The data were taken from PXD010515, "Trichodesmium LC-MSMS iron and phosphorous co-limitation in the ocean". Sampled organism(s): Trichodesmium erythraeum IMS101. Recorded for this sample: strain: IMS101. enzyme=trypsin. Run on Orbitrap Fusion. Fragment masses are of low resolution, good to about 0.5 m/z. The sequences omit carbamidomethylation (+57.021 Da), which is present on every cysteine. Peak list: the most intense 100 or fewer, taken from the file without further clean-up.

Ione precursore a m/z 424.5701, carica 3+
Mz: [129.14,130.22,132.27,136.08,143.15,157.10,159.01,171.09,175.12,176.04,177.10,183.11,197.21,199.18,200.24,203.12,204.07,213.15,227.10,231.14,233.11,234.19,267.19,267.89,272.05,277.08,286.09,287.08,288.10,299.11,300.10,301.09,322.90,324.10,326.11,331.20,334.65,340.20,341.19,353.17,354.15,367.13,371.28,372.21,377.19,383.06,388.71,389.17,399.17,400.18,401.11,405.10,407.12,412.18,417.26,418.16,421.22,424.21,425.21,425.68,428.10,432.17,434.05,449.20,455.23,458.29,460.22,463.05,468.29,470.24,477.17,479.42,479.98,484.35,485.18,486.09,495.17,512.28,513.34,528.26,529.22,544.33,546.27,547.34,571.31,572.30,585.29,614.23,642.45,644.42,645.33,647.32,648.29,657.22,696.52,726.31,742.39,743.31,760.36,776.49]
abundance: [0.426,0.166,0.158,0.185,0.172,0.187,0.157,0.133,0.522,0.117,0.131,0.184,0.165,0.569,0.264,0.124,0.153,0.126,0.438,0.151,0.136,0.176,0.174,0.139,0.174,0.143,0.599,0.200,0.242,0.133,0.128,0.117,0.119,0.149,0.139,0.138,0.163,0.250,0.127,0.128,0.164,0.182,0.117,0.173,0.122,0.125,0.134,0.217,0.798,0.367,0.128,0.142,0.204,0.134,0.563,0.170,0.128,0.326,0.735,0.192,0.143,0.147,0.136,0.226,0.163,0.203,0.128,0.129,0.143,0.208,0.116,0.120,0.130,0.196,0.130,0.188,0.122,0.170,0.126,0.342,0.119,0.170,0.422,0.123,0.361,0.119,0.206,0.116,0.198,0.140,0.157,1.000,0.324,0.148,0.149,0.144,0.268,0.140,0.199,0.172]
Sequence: LIGDILTEQNR, very strong, 99%
Modifications: none; Molecular formula: C54H94N16O19; Theoretical neutral mass: 1270.6881 Da; Intensity explained: 26%; Bonds covered: 6 of 10; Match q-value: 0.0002; From protein: TPR repeat (Tery_4723, Q10VN9); Protein positions: 265-275
Fragment ions:
157.10: y1-H2O
175.12: y1
199.18: a2
227.10: b2
399.17: b4 or y3-H2O
417.26: y3
418.16: y3 iso1
512.28: b5
546.27: y4
547.34: y4 iso1
647.32: y5
648.29: y5 iso1
760.36: y6